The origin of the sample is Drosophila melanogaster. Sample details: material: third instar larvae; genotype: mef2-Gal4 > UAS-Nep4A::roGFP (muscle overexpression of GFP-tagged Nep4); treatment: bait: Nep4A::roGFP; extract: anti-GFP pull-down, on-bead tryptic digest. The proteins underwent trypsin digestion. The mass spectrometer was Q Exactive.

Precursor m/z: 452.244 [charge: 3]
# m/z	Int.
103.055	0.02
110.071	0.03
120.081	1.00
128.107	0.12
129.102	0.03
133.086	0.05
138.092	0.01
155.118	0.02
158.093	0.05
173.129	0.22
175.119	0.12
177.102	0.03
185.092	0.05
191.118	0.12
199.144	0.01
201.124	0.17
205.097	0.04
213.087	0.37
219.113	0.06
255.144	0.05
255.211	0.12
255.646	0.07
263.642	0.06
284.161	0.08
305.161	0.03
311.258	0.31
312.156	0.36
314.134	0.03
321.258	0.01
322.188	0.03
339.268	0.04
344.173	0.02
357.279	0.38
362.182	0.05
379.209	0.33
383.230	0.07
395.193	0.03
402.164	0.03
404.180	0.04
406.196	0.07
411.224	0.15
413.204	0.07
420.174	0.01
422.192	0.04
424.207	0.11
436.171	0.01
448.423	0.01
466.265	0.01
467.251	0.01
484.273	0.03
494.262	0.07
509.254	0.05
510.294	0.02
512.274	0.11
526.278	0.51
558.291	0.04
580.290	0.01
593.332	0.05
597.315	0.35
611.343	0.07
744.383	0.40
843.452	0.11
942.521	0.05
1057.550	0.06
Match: VTPDVVFAFGFR (99%)
Monoisotopic mass: 1353.7081 Da | Intensity explained: 74% | Bonds covered: 10 of 11 | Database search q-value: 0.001 | Source protein: 40S ribosomal protein S24 (RpS24, Q9W229) | Species: Drosophila melanogaster | Stretches of unproven order: V1-T2
Ion assignments:
* 120.081 = imm(F)
* 526.278 = y4
* 744.383 = y6
* 213.087 = int. PD
* 312.156 = int. PDV
* 597.315 = y5
* 379.209 = y3
* 173.129 = a2
* 201.124 = b2
* 411.224 = int. PDVV
* 191.118 = int. FA-CO
* 175.119 = y1
* 512.274 = b5
* 843.452 = y7
* 494.262 = b5-H2O
* 413.204 = b4
* 611.343 = b6
* 263.642 = y4^2
* 219.113 = int. FA
* 1057.550 = y9
* 593.332 = b6-H2O
* 509.254 = y4-NH3
* 185.092 = int. PD-CO
* 942.521 = y8
* 158.093 = y1-NH3
* 362.182 = y3-NH3
* 558.291 = int. PDVVF
* 205.097 = int. FG
* 305.161 = y2-NH3
* 322.188 = y2
* 177.102 = int. FG-CO
* 314.134 = int. TPD
* 395.193 = b4-H2O
* 199.144 = int. VV
* 580.290 = y5-NH3